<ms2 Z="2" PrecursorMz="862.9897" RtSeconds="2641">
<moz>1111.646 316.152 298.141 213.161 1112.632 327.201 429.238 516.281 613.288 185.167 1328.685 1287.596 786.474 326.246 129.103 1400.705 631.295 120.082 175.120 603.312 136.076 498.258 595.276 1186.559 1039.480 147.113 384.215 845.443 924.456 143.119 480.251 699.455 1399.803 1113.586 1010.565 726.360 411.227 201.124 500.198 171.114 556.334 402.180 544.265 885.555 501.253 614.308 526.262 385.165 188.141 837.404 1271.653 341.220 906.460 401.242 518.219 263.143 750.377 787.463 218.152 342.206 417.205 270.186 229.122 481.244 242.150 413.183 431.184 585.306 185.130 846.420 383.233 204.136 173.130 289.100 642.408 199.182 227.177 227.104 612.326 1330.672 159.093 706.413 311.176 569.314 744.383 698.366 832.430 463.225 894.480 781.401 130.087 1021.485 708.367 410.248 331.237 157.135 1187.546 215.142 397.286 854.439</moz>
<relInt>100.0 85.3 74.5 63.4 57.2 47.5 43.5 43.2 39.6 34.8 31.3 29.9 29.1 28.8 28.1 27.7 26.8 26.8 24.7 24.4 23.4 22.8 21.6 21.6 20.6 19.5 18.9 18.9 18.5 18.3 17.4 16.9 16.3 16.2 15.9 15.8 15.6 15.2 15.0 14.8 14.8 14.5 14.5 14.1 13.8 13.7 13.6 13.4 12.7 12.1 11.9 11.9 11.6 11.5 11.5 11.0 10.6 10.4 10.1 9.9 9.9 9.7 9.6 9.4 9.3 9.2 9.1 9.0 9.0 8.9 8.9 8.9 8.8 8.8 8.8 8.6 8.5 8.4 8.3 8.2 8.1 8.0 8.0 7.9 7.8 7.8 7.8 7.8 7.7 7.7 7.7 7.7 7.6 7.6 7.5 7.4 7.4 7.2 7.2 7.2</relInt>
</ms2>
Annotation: y_1 at 147.11; y_2 at 218.15; y_3 at 331.24; y_6 at 642.41; y_7 at 699.46; y_8 at 786.47; y_9 at 885.56; y_11 at 1111.65; y_11++ at 556.33; y_12 at 1271.65; y_13 at 1328.69; b_2 at 213.16; b_3 at 326.25; b_4 at 397.29; y_1-H2O at 129.10; y_1-NH3 at 130.09; y_2-NH3 at 201.12; a_2 at 185.17; int LAG at 242.15; int AGC(cam) at 289.10; int EVS-H2O at 298.14; int EVS at 316.15; int VLAG at 341.22; int LAGC(cam) at 402.18
Assignment: IVLAGC(cam)PEVSGPTLLAK (99%)
PTMs: carbamidomethylation on C6
Intensity explained: 36%
Bonds covered: 12 of 16
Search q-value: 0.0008
Organism: Homo sapiens
Precursor neutral mass: 1723.965 Da
Residues the ladder does not order: I1-V2, P7-E8, P12-L14

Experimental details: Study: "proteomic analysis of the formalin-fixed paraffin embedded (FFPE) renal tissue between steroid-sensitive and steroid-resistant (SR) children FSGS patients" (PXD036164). Organism(s): Homo sapiens. Conditions of this sample: material: kidney biopsy, formalin-fixed paraffin-embedded; clinical group: focal segmental glomerulosclerosis (children). Enzyme: trypsin. MS2 spectra: HCD, acquired on Q Exactive HF.